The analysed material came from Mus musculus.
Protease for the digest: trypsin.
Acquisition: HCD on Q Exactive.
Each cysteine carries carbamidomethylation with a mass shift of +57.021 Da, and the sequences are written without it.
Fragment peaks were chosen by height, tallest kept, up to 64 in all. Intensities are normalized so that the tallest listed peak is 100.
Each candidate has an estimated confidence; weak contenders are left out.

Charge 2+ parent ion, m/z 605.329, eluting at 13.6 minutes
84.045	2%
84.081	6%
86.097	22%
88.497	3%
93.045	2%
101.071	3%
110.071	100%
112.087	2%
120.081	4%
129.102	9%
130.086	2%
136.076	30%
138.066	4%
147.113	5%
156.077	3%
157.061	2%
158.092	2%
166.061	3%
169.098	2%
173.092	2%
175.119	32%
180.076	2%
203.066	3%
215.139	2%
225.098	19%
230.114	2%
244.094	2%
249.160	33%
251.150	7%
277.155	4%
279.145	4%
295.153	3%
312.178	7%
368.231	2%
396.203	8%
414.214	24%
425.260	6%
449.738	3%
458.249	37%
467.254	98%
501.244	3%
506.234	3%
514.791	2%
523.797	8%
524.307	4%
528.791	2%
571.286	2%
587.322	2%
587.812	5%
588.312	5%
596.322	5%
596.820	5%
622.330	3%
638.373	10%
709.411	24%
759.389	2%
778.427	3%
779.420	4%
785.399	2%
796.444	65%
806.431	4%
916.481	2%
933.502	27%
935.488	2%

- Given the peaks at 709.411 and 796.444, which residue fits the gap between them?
  The peaks are 87.033 apart, matching serine (S) with residue mass 87.032.

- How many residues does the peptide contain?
  10 residues in total.

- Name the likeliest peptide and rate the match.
  YIHSANVLHR
Confidence: 0.99

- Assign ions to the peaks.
  y1 at 175.12, y2 at 312.18, y3 at 425.26, y5 at 638.37, y6 at 709.41, y7 at 796.44, y8 at 933.50, y8^2 at 467.25, y9^2 at 523.80, b2 at 277.16, b3 at 414.21, b4 at 501.24, b7 at 785.40, y1-NH3 at 158.09, y2-NH3 at 295.15, y7-H2O at 778.43, y7-NH3 at 779.42, y8-NH3 at 916.48, y8-H2O^2 at 458.25, y9-H2O^2 at 514.79, b3-H2O at 396.20, a2 at 249.16, precursor-H2O^2 at 596.32, precursor-NH3^2 at 596.82, HS internal at 225.10, IH internal at 251.15, imm L/I at 86.10, imm H at 110.07, imm R-NH3 at 112.09, imm Y at 136.08

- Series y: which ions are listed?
  y1, y2, y3, y5, y6, y7, y8 and y9.

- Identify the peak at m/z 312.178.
  Peak at m/z 312.178, assigned y2: the last 2 residues (HR), charge 1+.

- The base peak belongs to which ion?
  You are looking at imm H at m/z 110.071, which corresponds to the immonium ion of histidine.